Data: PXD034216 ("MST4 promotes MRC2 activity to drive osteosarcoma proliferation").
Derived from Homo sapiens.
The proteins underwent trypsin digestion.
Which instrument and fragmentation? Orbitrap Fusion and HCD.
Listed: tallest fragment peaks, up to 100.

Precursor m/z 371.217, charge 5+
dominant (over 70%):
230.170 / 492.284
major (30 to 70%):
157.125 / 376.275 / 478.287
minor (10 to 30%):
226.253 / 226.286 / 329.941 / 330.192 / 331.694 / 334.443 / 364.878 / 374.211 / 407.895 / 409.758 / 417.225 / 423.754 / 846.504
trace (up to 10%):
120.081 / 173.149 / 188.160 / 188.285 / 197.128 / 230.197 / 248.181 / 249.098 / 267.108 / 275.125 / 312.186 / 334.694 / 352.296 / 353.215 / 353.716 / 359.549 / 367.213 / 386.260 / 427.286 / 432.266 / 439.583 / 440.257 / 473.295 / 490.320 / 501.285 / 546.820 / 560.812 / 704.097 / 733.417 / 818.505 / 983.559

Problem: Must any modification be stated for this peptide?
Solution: Yes, as follows: a TMT 6/10/11-plex tag on the N-terminus and a TMT 6/10/11-plex tag on K11.

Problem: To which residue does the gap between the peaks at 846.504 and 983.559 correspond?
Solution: The spacing comes out at 137.055. That corresponds to histidine (H), residue mass 137.059.

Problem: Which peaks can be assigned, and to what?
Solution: y_1 +K[+229.1629] = 376.28; y_2 +N = 490.32; b_3^2 +[+229.1629]-RFE = 331.69; b_4 +A = 733.42; b_4^2 = 367.21; b_5 +I = 846.50; b_5^2 = 423.75; b_6 +H = 983.56; b_6^2 = 492.28; b_7^2 +H = 560.81; b_7^3 = 374.21; b_8^3 +E = 417.23; y_2-NH3 = 473.30; a_5 = 818.51; HE-H2O internal = 249.10; HE internal = 267.11; HH internal = 275.13; imm(F) = 120.08; tag ion = 230.17

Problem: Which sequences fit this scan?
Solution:
- [+229.1629]-RFEAIHHELNK[+229.1629]	0.99